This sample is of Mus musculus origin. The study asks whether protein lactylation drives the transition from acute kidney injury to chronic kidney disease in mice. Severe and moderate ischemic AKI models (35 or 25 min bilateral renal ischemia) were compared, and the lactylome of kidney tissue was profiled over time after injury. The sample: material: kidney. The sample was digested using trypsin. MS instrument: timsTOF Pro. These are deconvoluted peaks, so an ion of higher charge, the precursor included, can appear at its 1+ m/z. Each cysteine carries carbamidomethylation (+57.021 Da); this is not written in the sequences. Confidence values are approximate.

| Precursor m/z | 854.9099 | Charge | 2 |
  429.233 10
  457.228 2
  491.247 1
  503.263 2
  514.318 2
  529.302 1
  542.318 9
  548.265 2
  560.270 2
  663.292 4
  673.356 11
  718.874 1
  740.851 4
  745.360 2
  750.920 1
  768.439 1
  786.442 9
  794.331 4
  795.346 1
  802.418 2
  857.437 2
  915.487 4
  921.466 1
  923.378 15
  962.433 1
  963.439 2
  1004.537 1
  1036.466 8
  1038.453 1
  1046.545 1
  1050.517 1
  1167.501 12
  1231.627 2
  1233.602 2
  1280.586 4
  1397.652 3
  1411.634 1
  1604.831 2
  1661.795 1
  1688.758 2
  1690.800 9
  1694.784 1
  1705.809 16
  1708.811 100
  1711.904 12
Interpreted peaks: y4 (491.247) | y5 +G (548.265) | y6 +D (663.292) | y7 +M (794.331) | y8 +E (923.378) | y9 +I (1036.466) | y10 +M (1167.501) | y11 +L (1280.586) | y12^2+ +K[+72.0211] (740.851) | b3 +IDK[+72.0211] (429.233) | b4 +L (542.318) | b5 +M (673.356) | b6 +I (786.442) | b7 +E (915.487) | b6-H2O (768.439) | precursor (1708.811)
Peptide: IDK[+72.0211]LMIEMDGTENK 75%; or another sequence or form 25%
Precursor neutral mass: 1707.805 Da